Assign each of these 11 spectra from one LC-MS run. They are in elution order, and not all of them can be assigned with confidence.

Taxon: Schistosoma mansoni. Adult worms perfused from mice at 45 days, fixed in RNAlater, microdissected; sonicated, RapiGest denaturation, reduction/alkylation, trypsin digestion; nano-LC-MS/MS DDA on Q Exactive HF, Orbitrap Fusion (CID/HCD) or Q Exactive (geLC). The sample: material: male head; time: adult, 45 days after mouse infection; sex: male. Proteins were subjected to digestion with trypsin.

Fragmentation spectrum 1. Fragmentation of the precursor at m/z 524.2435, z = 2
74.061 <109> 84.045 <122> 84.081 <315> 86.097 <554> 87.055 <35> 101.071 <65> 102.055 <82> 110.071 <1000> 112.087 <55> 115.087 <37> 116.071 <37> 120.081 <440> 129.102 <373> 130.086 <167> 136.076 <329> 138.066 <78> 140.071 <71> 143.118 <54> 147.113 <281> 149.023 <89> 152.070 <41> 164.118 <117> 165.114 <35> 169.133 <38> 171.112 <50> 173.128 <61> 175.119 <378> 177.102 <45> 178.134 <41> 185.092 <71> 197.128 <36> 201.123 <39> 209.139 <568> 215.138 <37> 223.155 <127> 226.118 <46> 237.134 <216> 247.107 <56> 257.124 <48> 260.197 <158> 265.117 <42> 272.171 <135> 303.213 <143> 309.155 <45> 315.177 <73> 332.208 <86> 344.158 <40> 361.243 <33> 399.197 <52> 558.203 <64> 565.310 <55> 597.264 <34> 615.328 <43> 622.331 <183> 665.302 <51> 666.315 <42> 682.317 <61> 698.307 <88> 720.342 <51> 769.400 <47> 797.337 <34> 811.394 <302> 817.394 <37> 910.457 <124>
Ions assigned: 147.113 is y1; 682.317 is y6; 797.337 is y7; 129.102 is y1-H2O; 130.086 is y1-NH3; 223.155 is a2; 84.081 is imm(K-NH3); 86.097 is imm(L/I); 110.071 is imm(H)
Rank 1: HIDM[+15.9949]DVSSK (confidence 35%) or something unlisted (confidence 65%)
Precursor neutral mass: 1046.472 Da

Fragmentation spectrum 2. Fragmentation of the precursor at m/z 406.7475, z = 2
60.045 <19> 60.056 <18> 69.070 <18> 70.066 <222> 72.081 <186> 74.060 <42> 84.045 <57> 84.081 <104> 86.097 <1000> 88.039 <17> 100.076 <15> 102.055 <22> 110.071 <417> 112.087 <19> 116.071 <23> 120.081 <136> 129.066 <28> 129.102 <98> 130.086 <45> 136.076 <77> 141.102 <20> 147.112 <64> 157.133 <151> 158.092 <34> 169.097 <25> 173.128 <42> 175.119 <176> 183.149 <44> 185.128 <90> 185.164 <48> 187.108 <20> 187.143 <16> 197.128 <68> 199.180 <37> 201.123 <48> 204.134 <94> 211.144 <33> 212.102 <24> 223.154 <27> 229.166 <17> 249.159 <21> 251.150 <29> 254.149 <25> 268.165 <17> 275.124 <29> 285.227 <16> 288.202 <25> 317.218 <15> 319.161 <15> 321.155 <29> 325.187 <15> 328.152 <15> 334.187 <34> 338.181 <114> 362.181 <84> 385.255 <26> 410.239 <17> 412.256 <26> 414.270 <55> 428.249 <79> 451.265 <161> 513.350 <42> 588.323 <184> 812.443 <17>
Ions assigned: 147.112 is y1; 204.134 is y2; 414.270 is y4; 201.123 is b2; 129.102 is y1-H2O; 130.086 is y1-NH3; 187.108 is y2-NH3; 173.128 is a2; 268.165 is int(IPG); 60.045 is imm(S); 70.066 is imm(P); 74.060 is imm(T); 84.081 is imm(K-NH3); 86.097 is imm(L/I)
Rank 1: LSTPIPGK (confidence 40%) or something unlisted (confidence 60%)
Precursor neutral mass: 811.480 Da

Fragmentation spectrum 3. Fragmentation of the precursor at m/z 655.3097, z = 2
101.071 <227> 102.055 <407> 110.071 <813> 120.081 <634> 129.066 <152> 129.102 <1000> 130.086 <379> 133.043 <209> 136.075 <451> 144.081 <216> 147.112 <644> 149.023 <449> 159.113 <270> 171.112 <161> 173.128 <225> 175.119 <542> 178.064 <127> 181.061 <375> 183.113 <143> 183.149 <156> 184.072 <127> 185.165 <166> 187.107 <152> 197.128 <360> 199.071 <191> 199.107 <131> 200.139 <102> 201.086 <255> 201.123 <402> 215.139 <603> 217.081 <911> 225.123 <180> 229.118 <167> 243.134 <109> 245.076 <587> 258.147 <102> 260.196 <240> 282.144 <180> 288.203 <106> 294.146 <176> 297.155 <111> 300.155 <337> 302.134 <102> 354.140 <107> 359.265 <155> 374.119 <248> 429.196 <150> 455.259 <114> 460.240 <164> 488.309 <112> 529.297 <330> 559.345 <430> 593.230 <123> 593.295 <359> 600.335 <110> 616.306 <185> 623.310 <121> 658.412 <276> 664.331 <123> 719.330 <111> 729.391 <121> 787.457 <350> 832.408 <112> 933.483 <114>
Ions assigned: none
Rank 1: none found
Precursor neutral mass: 1308.605 Da

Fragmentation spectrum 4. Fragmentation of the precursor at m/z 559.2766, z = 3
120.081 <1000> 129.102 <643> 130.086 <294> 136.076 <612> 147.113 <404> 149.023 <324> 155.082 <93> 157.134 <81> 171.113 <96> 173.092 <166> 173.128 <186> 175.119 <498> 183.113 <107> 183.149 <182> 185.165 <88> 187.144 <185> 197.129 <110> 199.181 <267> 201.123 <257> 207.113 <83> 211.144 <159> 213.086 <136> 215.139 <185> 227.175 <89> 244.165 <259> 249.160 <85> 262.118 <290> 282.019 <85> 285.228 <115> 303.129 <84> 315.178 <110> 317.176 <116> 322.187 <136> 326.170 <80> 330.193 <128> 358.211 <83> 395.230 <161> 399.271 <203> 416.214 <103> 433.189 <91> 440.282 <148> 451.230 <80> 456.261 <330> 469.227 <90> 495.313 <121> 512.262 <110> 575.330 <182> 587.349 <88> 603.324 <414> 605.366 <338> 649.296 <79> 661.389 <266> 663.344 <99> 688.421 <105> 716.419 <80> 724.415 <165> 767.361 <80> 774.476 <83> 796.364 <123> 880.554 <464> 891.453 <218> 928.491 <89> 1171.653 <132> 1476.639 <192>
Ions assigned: 147.113 is y1; 456.261 is b4; 603.324 is b5; 716.419 is b6; 129.102 is y1-H2O; 130.086 is y1-NH3; 120.081 is b2-NH3^2; 575.330 is a5
Rank 1: RVAEFLEDM[+15.9949]IDGHK (confidence 45%) or something unlisted (confidence 55%)
Precursor neutral mass: 1674.808 Da

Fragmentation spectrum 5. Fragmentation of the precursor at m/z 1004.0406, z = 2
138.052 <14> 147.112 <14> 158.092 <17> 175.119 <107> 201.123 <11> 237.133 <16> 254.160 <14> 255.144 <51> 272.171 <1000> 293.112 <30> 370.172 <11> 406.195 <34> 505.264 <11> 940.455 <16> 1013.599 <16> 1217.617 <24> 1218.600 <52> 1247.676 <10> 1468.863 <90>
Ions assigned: none
Rank 1: no reliable match
Precursor neutral mass: 2006.067 Da

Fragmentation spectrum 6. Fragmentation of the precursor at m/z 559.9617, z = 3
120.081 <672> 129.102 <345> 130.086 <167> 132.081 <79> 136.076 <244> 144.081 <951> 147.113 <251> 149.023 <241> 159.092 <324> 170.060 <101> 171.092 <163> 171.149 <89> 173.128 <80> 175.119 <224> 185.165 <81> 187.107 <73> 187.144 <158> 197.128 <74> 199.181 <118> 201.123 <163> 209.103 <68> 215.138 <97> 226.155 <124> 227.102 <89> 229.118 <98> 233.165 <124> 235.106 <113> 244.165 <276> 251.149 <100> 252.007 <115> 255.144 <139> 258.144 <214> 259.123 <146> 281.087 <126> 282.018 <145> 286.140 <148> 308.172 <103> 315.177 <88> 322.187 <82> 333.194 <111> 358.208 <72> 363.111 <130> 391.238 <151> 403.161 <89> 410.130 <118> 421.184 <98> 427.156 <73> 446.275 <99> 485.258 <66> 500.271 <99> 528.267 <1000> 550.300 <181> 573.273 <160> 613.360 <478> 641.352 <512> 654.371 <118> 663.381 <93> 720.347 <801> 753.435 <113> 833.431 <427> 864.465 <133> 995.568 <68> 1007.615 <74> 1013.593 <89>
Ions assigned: none
Rank 1: unknown
Precursor neutral mass: 1676.863 Da

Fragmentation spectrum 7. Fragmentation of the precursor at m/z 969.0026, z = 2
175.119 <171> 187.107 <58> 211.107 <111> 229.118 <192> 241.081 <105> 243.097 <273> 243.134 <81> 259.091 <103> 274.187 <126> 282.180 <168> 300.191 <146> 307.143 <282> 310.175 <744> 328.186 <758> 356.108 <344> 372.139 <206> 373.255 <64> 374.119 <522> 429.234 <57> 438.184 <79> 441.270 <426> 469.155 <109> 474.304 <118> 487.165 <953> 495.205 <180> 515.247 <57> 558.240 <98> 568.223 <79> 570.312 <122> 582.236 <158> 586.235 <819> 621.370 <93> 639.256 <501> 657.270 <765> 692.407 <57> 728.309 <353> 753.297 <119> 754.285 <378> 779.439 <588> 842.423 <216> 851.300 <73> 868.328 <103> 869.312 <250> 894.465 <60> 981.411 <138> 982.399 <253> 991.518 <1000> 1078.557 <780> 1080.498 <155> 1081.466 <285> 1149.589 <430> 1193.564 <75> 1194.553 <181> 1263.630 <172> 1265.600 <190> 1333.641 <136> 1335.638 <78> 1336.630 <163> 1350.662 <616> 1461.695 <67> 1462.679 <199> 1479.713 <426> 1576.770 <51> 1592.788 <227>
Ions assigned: none
Rank 1: unknown
Precursor neutral mass: 1935.991 Da

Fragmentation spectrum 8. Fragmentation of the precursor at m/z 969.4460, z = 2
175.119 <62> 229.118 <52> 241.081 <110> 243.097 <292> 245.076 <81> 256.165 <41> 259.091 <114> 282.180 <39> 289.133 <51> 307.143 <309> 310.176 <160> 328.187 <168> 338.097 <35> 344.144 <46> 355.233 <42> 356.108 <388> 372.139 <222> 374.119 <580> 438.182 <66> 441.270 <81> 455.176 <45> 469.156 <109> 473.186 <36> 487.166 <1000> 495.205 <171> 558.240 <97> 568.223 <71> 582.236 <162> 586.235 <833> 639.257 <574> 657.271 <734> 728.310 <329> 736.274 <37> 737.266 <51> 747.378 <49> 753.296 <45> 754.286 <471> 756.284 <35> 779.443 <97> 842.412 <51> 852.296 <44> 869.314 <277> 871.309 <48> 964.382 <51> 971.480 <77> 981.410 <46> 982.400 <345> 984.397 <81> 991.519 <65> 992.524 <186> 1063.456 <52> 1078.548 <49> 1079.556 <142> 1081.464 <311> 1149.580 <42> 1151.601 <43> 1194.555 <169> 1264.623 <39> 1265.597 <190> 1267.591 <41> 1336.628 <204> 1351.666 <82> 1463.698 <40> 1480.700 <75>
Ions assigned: none
Rank 1: unassigned
Precursor neutral mass: 1936.877 Da

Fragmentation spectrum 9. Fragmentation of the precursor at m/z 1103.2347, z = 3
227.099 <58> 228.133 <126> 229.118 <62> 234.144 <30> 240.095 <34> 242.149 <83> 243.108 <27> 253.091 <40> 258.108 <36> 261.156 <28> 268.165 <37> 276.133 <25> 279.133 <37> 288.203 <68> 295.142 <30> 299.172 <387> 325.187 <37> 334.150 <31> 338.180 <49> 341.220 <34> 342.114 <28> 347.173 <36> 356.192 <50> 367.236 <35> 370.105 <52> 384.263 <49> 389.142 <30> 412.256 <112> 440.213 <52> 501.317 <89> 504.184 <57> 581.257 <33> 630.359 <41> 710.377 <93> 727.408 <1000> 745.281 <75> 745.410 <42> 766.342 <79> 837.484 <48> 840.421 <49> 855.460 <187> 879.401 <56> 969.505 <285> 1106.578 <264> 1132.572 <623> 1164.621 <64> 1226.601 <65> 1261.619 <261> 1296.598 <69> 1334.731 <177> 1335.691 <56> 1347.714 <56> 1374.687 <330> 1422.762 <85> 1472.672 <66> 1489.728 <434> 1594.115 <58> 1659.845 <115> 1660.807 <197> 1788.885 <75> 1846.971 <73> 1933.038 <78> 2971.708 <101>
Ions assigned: 261.156 is y2; 228.133 is b2; 299.172 is b3; 412.256 is b4; 1422.762 is b13; 1132.572 is b21^2; 384.263 is a4
Rank 1: VQALVAHTIESC[+57.0215]LDSLSSNHTEDGKLKLNK (confidence 55%) or something unlisted (confidence 45%)
Precursor neutral mass: 3306.682 Da
Apparently also in the isolation window: LANLQVAFQLAHDVEGIDLEYNQPENVLR, 3+, precursor 1103.57. Ions: 288.203 is y2; 501.317 is y4; 630.359 is y5; 727.408 is y6; 1261.619 is y10; 1489.728 is y12; 1659.845 is y14; 1788.885 is y15

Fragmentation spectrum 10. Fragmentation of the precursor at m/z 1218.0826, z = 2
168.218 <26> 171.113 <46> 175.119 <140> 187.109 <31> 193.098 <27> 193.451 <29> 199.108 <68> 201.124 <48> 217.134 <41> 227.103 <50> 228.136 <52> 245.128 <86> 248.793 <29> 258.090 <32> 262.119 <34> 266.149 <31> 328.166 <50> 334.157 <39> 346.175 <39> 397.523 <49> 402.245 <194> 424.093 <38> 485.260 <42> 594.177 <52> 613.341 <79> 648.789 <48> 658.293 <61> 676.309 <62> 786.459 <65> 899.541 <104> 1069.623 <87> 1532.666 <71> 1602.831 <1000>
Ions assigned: 175.119 is y1; 402.245 is y3; 786.459 is y7; 899.541 is y8; 1069.623 is y10; 1602.831 is y14; 199.108 is b2; 346.175 is b3; 613.341 is y5-NH3; 328.166 is b3-H2O; 171.113 is a2; 217.134 is int(PF-CO); 228.136 is int(LN); 245.128 is int(PF); 258.090 is int(PC[+57.0215]); 334.157 is int(FW)
Rank 1: TPFWEGDPC[+57.0215]EFGLLGVLDLNR (confidence 90%)
Chemical formula: C111H163N27O33S; Bond coverage: 8 of 20; Precursor neutral mass: 2434.151 Da

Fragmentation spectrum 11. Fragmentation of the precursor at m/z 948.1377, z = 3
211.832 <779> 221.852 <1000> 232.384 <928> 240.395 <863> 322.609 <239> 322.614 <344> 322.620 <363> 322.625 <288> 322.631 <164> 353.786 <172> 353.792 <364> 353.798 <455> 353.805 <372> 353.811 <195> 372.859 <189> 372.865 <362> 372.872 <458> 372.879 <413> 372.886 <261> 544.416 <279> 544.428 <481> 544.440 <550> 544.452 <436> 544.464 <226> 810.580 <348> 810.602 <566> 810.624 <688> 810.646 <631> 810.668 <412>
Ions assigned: none
Rank 1: no peptide assigned
Precursor neutral mass: 2841.391 Da